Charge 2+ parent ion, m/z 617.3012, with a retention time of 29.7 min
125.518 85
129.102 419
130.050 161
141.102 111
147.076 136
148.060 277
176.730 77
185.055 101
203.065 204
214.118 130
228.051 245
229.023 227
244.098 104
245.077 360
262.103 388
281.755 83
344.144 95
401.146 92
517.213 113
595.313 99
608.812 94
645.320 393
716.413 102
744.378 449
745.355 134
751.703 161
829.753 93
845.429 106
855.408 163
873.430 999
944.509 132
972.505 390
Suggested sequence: KVGGTSDVEVNE
Confidence: probable
Modifications: none
Precursor error: -0.5 ppm
Share of listed intensity explained: 56%
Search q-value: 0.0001
From protein: 60 kDa heat shock protein, mitochondrial (HSPD1, P10809)
Location: 405-416
Species: Homo sapiens
Neutral mass: 1232.588 Da
Residues whose order the peaks leave open: K1-D7, V8-E9
Fragment annotation:
- y_1, 148.06
- y_2, 262.10
- b_7, 645.32
- b_9, 873.43
- b_10, 972.51
- y_1-H2O, 130.05
- y_2-NH3, 245.08
- y_3-NH3, 344.14
- a_9, 845.43
- a_10, 944.51
- internal-SD-H2O, 185.06
- internal-SD, 203.07
- internal-VN, 214.12

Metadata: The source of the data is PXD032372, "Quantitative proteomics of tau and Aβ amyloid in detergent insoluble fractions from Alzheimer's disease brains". This one is from Homo sapiens. Protease: Lys-N. Spectra were acquired by HCD fragmentation; the instrument was Orbitrap Eclipse.